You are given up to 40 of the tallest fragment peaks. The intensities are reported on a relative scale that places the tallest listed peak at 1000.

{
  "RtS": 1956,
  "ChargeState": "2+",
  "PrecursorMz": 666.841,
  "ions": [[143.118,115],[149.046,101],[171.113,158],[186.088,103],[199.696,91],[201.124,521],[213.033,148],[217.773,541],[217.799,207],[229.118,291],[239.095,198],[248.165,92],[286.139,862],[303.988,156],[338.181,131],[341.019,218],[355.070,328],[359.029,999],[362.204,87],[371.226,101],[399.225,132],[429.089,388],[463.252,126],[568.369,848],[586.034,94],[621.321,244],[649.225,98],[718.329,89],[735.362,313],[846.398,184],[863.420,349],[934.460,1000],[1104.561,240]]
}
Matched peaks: y9 = 934.460; b3 = 286.139; a2 = 201.124; y8 = 863.420; y7 = 735.362; b2 = 229.118; y6 = 621.321; y11 = 1104.561; y8-17 = 846.398; int. LG = 171.113; b4 = 399.225; y4 = 463.252; int. LG-28 = 143.118; a4 = 371.226; y2 = 248.165; y7-17 = 718.329; y3 = 362.204
Peptide: DLGLAQNSATNTK (0.99)
Formula: C54H93N17O22
Theoretical neutral mass: 1331.6681 Da
Explained intensity: 51%
Bond coverage: 9 of 12
Taxon: Danio rerio
Neutral mass: 1331.667 Da
Residues whose order the peaks leave open: D1-L2, S8-A9, T12-K13

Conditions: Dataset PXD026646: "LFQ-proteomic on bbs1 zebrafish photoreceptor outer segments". The biological material was derived from Danio rerio. Recorded for this sample: material: photoreceptor outer segments (retina); genotype: wild type sibling; time: adult, 5 months; extract: sucrose gradient enriched outer segments. The enzyme used for digestion was trypsin. Measured on Q Exactive HF (HCD).